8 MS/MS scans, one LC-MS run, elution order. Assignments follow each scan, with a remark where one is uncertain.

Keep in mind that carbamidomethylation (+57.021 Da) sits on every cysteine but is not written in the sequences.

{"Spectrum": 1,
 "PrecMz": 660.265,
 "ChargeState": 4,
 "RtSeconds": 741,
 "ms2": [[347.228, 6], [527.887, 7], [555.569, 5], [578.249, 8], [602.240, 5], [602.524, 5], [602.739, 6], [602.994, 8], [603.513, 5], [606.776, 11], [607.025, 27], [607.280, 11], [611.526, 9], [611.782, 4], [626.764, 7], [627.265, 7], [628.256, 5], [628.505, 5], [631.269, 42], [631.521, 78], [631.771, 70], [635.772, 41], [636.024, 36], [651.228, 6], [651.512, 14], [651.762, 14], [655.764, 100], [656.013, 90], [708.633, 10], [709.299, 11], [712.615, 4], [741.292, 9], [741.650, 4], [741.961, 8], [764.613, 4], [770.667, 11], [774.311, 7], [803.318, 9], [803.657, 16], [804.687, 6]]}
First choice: ETSVS[+79.9663]KEDTDHEEKAS[+79.9663]NEDVTK, probability 15% or ETS[+79.9663]VSKEDTDHEEKAS[+79.9663]NEDVTK, probability 15% or ET[+79.9663]SVSKEDTDHEEKAS[+79.9663]NEDVTK, probability 5%
Fragment ions (top candidate): y3 = 347.23, y13 3+ = 527.89, y18 3+ = 741.29, y19 3+ = 774.31, y20 3+ = 803.32, b19 3+ = 764.61, prec-H3PO4 4+ = 635.77, prec-H2O 4+ = 655.76, prec-NH3 4+ = 656.01, prec-H3PO4 4+ isotope = 636.02, y20 3+ isotope = 803.66

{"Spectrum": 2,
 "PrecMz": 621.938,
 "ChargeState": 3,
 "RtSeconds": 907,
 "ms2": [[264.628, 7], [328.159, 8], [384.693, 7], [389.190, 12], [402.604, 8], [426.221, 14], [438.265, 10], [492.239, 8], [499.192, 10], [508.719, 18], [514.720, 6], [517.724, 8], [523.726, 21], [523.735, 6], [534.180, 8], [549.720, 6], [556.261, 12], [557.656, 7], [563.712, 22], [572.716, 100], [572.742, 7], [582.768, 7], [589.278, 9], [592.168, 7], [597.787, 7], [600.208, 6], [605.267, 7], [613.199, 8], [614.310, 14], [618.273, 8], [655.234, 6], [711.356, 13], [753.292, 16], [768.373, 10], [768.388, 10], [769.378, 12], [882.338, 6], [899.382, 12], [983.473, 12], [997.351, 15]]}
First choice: RSNS[+79.9663]EVEDVGPTSHNR, probability 45% or RS[+79.9663]NSEVEDVGPTSHNR, probability 40%
Fragment ions (top candidate): y3 = 426.22, y5 = 614.31, y6 = 711.36, y7 = 768.37, y7 2+ = 384.69, y10 2+ = 556.26, b6 = 753.29, b7 = 882.34, b8 = 997.35, b8 2+ = 499.19, b6-H3PO4 2+ = 328.16, b8-H3PO4 = 899.38, prec-H3PO4 3+ = 589.28

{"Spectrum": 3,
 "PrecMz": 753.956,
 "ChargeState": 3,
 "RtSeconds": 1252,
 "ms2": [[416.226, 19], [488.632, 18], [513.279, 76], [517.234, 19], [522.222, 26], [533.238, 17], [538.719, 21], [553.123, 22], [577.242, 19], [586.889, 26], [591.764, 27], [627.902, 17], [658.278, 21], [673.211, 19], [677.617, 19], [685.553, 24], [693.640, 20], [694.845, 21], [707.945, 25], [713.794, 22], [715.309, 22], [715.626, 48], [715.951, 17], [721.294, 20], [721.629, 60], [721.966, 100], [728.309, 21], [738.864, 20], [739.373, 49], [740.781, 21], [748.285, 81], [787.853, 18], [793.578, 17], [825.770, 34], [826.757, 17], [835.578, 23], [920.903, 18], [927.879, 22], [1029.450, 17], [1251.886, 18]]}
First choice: S[+79.9663]HTPSFTSCSSSHS[+79.9663]PPGPSR, probability 25% or SHT[+79.9663]PSFTSCSSSHS[+79.9663]PPGPSR, probability 10%
Fragment ions (top candidate): y4 = 416.23, y5 = 513.28, y17 2+ = 927.88, b14 2+ = 825.77, prec-H3PO4 3+ = 721.29, prec-NH3 3+ = 748.29

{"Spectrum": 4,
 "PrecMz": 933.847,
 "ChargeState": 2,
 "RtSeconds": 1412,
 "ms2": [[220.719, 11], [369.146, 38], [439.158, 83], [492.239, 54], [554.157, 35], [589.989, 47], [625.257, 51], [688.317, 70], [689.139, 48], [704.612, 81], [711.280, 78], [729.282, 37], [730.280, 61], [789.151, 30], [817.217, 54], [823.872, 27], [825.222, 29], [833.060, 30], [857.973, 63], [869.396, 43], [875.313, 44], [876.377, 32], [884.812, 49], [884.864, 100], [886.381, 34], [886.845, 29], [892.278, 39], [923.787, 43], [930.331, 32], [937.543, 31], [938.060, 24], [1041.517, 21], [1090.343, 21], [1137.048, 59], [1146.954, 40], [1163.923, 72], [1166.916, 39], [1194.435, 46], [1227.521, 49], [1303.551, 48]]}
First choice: S[+79.9663]PSSDSWTCADTSTER, probability 45% or SPSSDS[+79.9663]WTCADTSTER, probability 5% or SPSSDSWT[+79.9663]CADTSTER, probability 5%
Fragment ions (top candidate): y4 = 492.24, b5 = 554.16, b7-H3PO4 = 729.28, prec-H3PO4 2+ = 884.86

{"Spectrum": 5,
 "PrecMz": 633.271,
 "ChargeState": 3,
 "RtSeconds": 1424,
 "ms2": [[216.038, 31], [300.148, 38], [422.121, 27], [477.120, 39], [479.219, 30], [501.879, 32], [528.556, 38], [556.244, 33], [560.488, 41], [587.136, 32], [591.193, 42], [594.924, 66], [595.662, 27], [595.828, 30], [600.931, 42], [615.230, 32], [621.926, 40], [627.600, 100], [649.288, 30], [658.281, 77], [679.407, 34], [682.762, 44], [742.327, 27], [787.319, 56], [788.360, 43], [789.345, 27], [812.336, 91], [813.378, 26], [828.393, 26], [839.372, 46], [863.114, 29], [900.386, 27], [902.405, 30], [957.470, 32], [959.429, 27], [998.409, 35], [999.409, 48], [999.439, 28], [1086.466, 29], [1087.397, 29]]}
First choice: DQREEELGEYY[+79.9663]MKK, probability 70% or DQREEELGEY[+79.9663]YMKK, probability 15%
Fragment ions (top candidate): y4 = 649.29, y5 = 812.34, y7 = 998.41, y8 2+ = 556.24, b5 = 658.28, b6 = 787.32, b8 2+ = 479.22, b9 = 1086.47, prec-NH3 3+ = 627.60

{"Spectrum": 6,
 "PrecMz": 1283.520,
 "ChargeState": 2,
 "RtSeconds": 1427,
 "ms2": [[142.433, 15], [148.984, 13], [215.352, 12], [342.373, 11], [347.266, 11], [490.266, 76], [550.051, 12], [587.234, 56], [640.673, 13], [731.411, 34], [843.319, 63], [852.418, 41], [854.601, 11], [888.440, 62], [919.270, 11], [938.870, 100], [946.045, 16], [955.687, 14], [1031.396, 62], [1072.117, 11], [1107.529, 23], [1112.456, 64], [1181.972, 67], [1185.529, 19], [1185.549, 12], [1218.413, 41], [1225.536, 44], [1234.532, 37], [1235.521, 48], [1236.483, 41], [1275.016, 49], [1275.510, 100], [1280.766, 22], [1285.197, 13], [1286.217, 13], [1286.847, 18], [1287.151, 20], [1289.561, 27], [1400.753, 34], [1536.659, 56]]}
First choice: AADSQNSGEGNTGAAESS[+79.9663]FSQEVSR, probability 40% or AADSQNSGEGNTGAAES[+79.9663]SFSQEVSR, probability 15%
Fragment ions (top candidate): y4 = 490.27, y7 = 852.42, b6 = 587.23, b11 = 1031.40, b9-NH3 = 843.32, prec-H3PO4 2+ = 1234.53, prec-NH3 2+ = 1275.02, prec-NH3 2+ isotope = 1275.51

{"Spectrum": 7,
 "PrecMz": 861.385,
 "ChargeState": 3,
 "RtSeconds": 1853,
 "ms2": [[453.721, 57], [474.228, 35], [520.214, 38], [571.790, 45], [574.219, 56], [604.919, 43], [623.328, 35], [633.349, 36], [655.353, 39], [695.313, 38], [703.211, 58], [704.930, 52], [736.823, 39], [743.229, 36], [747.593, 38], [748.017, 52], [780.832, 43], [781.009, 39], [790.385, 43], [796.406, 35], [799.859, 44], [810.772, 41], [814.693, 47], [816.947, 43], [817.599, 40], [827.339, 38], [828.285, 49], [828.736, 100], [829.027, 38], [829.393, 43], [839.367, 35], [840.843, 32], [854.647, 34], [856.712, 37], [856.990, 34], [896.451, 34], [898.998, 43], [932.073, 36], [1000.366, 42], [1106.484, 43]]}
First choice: LEQTSVRDPS[+79.9663]PEADAPVLGS[+79.9663]PEK, probability 50%
Fragment ions: y8 2+ = 453.72, y13 2+ = 695.31, y15 2+ = 827.34, y20 2+ = 1106.48, b13-H2O 2+ = 736.82, prec-H3PO4 3+ = 828.74

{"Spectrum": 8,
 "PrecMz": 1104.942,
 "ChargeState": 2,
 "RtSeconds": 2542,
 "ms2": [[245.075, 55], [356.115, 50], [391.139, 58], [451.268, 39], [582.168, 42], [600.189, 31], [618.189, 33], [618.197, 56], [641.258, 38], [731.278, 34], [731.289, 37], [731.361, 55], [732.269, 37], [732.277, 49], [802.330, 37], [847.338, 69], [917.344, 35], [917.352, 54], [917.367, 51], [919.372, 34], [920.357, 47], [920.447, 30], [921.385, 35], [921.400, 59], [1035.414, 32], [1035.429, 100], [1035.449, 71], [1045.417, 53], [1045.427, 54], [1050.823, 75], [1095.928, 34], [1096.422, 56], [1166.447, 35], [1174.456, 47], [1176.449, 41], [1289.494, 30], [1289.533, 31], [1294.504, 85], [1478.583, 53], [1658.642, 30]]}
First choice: DEDEELWQEDPY[+79.9663]EYIR, probability 95%
Fragment ions: y3 = 451.27, y7 = 1035.41, y10 = 1478.58, b2 = 245.08, b5 = 618.19, b6 = 731.28, b7 = 917.35, b8 = 1045.42, b9 = 1174.46, b10 = 1289.49, y10-NH3 2+ = 731.29, b5-H2O = 600.19, prec-H2O 2+ = 1095.93, prec-NH3 2+ = 1096.42

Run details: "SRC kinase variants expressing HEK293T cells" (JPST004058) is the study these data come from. Source organism: Homo sapiens. Sample details: strain: HEK293T; material: cell lysate; extract: TiO2 phosphopeptide enrichment. Protease for the digest: trypsin.